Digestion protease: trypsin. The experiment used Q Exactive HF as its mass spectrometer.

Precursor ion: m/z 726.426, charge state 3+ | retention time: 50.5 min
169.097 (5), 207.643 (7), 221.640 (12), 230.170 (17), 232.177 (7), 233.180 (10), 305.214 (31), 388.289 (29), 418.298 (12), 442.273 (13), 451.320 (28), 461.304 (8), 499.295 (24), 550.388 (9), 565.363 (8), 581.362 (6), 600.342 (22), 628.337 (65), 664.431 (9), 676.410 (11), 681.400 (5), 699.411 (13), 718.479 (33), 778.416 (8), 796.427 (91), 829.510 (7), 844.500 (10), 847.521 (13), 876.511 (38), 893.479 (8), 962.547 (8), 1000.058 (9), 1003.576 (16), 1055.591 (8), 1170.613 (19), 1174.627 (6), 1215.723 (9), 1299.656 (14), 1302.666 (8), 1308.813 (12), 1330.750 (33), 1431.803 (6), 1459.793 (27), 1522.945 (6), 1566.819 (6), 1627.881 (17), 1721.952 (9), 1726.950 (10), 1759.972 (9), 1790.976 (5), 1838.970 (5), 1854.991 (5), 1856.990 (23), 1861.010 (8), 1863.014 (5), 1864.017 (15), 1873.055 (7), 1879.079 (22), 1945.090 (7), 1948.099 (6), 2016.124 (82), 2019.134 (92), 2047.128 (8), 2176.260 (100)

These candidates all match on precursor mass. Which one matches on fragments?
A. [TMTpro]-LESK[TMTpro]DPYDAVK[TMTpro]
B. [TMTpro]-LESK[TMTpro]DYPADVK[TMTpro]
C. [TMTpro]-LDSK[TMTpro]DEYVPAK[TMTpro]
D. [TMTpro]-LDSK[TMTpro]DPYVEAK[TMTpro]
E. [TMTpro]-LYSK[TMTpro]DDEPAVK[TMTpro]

E fits best.

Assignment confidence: 0.99
Matched peaks:
451.320,y1
550.388,y2
718.479,y4
847.521,y5
962.547,y6
1759.972,y10
418.298,b1
581.362,b2
1215.723,b5
1330.750,b6
1459.793,b7
1627.881,b9
1726.950,b10
829.510,y5-H2O
1431.803,a7
305.214,whole tag